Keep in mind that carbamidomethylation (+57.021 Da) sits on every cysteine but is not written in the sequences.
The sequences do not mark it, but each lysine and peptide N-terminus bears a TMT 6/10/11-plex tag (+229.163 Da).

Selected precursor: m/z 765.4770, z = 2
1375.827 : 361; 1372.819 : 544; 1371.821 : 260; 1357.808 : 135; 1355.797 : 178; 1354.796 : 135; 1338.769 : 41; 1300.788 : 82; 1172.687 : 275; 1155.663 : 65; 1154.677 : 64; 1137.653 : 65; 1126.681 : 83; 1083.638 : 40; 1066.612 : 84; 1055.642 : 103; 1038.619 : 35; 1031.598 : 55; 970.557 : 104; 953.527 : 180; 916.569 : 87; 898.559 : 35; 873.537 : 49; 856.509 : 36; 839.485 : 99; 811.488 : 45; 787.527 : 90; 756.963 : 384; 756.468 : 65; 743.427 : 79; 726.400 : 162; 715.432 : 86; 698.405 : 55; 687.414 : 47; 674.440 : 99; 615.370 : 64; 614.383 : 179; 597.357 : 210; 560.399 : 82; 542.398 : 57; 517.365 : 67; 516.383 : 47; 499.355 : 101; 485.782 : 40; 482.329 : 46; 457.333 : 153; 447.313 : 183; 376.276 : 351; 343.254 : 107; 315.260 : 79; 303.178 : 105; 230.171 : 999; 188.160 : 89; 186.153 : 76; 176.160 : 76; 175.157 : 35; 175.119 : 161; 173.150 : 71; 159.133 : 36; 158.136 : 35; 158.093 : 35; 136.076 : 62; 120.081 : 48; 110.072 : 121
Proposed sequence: LRDEINLAK
Match probability: 0.99
Share of listed intensity explained: 55%; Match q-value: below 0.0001; Protein match: Stromal interaction molecule 1 (Stim1, P70302); Species: Mus musculus; Residues the ladder does not order: none
Explained peaks:
230.171,cleaved tag
756.963,prec-NH3²⁺
376.276,y1
597.357,b3-NH3
447.313,y2
953.527,b6-NH3
614.383,b3
726.400,b4-NH3
343.254,b1
970.557,b6
1055.642,a7
499.355,b2
839.485,b5-NH3
674.440,y4
787.527,y5
916.569,y6
715.432,a4
1066.612,b7-NH3
1126.681,a8
560.399,y3
315.260,a1
743.427,b4
1137.653,b8-NH3
756.468,prec-H2O²⁺
1154.677,b8
1031.598,y7
482.329,b2-NH3
1083.638,b7
485.782,b6²⁺
856.509,b5
898.559,y6-H2O

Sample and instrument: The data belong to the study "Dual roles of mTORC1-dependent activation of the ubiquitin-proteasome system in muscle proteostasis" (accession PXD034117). Source species: Mus musculus. Conditions of this sample: material: skeletal muscle. The proteins were cleaved with trypsin. The instrument in this experiment was Q Exactive HF.